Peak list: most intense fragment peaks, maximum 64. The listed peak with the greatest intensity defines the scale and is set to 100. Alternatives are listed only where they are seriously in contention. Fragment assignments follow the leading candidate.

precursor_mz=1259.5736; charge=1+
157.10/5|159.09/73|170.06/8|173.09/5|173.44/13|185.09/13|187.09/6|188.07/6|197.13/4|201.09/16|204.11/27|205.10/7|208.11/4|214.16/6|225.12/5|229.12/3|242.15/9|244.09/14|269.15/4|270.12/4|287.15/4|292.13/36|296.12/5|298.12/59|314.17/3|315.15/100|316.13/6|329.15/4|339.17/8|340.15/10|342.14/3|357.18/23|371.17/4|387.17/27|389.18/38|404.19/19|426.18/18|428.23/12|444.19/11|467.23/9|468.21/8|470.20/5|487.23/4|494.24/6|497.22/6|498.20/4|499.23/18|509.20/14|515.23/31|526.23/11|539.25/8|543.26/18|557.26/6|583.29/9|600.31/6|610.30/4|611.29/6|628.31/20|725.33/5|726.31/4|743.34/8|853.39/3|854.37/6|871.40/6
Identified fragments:
205.10 → y1
292.13 → y2
389.18 → y3
201.09 → b2
387.17 → b3
515.23 → b4
628.31 → b5
743.34 → b6
871.40 → b7
187.09 → y1-18
371.17 → y3-18
499.23 → y4-18
610.30 → b5-18
611.29 → b5-17
725.33 → b6-18
726.31 → b6-17
853.39 → b7-18
854.37 → b7-17
173.09 → a2
487.23 → a4
600.31 → a5
357.18 → int QLD
426.18 → int EWQ-18
428.23 → int WQL
444.19 → int EWQ
543.26 → int WQLD
159.09 → immonium W
Sequences that fit: {"AEWQLDQPSW": "confident"}
Modified residues: none
Calculated mass: 1258.5619 Da
Explained intensity: 49%
Species: Homo sapiens
Neutral mass: 1258.566 Da

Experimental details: Sample: Homo sapiens. There was no protease digestion in this experiment. Recorded on Orbitrap Fusion.